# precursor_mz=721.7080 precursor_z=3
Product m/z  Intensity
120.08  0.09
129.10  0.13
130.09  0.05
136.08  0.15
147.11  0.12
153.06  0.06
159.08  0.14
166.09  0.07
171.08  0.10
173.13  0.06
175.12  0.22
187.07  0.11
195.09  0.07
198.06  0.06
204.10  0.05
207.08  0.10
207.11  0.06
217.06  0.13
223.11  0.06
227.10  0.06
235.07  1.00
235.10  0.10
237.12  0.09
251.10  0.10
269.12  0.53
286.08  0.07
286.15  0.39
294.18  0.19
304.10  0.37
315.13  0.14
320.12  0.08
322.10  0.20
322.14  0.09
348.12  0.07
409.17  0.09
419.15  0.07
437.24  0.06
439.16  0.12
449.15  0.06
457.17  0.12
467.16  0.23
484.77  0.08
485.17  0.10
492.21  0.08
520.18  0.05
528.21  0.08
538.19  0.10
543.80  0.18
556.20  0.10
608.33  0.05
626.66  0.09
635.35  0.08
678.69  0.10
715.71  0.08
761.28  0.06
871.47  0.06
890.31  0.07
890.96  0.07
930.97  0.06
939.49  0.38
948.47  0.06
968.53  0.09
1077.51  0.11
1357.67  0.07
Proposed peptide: ERPPIEPEETPPRPSLYR
Probability: 90%
Mods: none
Chemical formula: C96H151N27O30
Calculated mass: 2162.1120 Da
Error: -4.5 ppm
Explained intensity: 34%
Bonds covered: 7 of 17
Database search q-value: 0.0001
From protein: Acylglycerol kinase, mitochondrial (Agk, Q9ESW4)
Species: Mus musculus
Assignments:
- b2-NH3, 269.12
- b2, 286.15
- y16++, 939.49
- y1, 175.12
- y9++, 543.80
- imm(Y), 136.08
- b9, 1077.51
- y17+++, 678.69
- y16+++, 626.66
- y8-NH3, 968.53
- parent-H2O+++, 715.71
- y8-NH3++, 484.77
- y5, 635.35
- y15++, 890.96
- b8, 948.47
- y16-NH3++, 930.97
- y7-NH3, 871.47
- int PPIE, 437.24
- y10++, 608.33

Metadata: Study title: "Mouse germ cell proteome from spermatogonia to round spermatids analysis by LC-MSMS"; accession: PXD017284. The sample comes from Mus musculus. Experimental condition: material: male germ cells; fraction: fraction 1. The digestion used trypsin. Data were collected with HCD fragmentation on Q Exactive HF.